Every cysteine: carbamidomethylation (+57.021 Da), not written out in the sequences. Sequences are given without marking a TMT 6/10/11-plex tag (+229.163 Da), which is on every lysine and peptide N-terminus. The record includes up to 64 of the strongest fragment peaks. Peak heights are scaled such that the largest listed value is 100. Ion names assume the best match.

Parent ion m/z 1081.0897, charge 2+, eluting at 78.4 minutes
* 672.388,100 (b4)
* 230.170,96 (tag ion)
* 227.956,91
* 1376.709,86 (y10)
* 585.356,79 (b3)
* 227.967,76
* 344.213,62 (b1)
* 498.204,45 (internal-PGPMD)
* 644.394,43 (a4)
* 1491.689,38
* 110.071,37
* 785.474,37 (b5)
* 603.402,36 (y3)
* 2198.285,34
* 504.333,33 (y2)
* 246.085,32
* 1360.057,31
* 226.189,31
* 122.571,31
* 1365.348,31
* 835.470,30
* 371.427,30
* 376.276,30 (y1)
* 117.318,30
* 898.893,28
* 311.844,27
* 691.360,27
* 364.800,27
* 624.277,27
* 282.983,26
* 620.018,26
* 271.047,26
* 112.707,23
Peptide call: NLQSLPGPMDEFVQK (prob. 99%)
Elemental formula: C91[13C]8H159N21[15N]2O28S
Calculated monoisotopic mass: 2160.1655 Da
Backbone bonds with an ion: 7 of 14
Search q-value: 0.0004
Order not shown by the fragments: L2-Q3, P6-F12

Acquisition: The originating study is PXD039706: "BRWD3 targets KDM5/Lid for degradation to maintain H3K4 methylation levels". Source organism: Drosophila melanogaster. 18-24 h embryos lysed in NP40 buffer; anti-HA magnetic bead IP; methanol/chloroform precipitation, trypsin digestion, TMT10plex labelling, pooled; MudPIT (C18/SCX) nanoLC-MS/MS with data-dependent HCD on Orbitrap. Sample details: material: embryos; time: 18-24 h after egg laying; extract: anti-HA immunoprecipitation; mixed conditions: BRWD3-HA IP and Oregon-R control IP, 3 replicates each. The digesting enzyme was trypsin. How were the spectra acquired? On Orbitrap Fusion, using HCD.